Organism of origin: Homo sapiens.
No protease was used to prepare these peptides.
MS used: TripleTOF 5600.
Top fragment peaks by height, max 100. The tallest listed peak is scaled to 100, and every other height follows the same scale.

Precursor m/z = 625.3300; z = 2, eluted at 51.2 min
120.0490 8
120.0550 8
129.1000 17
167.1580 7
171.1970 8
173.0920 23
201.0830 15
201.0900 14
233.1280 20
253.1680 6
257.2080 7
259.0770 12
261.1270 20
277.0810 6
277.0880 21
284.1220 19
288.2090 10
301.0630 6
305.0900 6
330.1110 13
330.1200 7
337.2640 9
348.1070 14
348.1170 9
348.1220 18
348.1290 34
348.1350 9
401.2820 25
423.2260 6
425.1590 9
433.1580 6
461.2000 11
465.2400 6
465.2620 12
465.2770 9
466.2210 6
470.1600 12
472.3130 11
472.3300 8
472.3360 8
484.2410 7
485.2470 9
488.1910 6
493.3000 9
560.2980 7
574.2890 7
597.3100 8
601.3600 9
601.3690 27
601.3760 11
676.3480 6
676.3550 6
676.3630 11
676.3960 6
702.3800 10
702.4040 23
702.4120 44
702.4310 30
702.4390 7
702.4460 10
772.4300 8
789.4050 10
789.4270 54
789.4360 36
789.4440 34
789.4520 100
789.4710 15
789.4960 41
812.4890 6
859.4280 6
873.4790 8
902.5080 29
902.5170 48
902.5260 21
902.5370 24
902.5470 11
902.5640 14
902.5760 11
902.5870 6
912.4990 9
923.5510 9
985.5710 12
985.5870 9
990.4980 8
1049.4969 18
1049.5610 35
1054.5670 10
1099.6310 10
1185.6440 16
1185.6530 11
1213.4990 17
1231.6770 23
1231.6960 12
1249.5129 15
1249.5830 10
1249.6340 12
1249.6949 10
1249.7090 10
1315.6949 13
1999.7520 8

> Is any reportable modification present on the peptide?
Affirmative: oxidation on M3.

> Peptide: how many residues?
Peptide length = 11 residues.

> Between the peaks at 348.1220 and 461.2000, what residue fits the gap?
That is a gap of 113.0780, so it matches leucine or isoleucine (L/I) (residue mass 113.0841).

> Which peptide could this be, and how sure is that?
1. AEM[+15.9949]LSTEALRL, 0.99

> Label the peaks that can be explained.
288.2090: y(2); 401.2820: y(3); 472.3300: y(4); 601.3690: y(5); 702.4120: y(6); 789.4440: y(7); 902.5260: y(8); 1049.5610: y(9); 201.0900: b(2); 348.1220: b(3); 461.2000: b(4); 772.4300: y(7)-NH3; 985.5710: y(9)-CH4SO; 284.1220: b(3)-CH4SO; 330.1110: b(3)-H2O; 484.2410: b(5)-CH4SO; 173.0920: a(2); 1249.6340: precursor

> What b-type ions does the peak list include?
b2, b3 and b4.